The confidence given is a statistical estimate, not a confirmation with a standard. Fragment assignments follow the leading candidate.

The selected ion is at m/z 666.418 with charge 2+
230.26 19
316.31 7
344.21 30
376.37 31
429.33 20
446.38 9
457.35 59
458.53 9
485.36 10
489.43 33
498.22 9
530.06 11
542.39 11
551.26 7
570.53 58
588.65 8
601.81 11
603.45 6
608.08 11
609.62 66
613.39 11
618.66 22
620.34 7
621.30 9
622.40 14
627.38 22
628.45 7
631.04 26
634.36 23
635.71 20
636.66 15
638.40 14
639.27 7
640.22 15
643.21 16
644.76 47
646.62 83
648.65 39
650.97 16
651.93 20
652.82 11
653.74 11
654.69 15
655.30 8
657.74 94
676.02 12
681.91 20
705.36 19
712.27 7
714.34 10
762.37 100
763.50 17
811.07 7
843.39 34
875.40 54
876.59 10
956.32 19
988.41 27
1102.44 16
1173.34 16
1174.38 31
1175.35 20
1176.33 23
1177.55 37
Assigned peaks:
  316.31 a(1)+
  344.21 b(1)+
  376.37 y(1)+
  429.33 a(2)+
  457.35 b(2)+
  458.53 b(2)+ isotope
  489.43 y(2)+
  542.39 a(3)+
  570.53 b(3)+
  627.38 b(4)+
  628.45 b(4)+ isotope
  657.74 parent-H2O++
  705.36 y(4)+
  714.34 b(5)+
  762.37 y(5)+
  763.50 y(5)+ isotope
  843.39 b(6)+
  875.40 y(6)+
  876.59 y(6)+ isotope
  988.41 y(7)+
Matches:
- (tmt)-NLIGSELK(tmt), 99%
Modified residues: a TMT 6/10/11-plex tag on the N-terminus and a TMT 6/10/11-plex tag on K8
Chemical formula: C54[13C]8H108N12[15N]2O17
Calculated mass: 1330.8226 Da
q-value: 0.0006
From protein: Protein NYNRIN (NYNRIN, Q9P2P1)
Protein's organism: Homo sapiens
Observed mass: 1330.821 Da

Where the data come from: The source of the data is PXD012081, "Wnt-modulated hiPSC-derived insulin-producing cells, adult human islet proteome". The sample was prepared from Homo sapiens. Proteolytic enzyme: trypsin. The instrument in this experiment was Orbitrap Fusion; ions were fragmented by CID. Fragment tolerance: 0.5 m/z.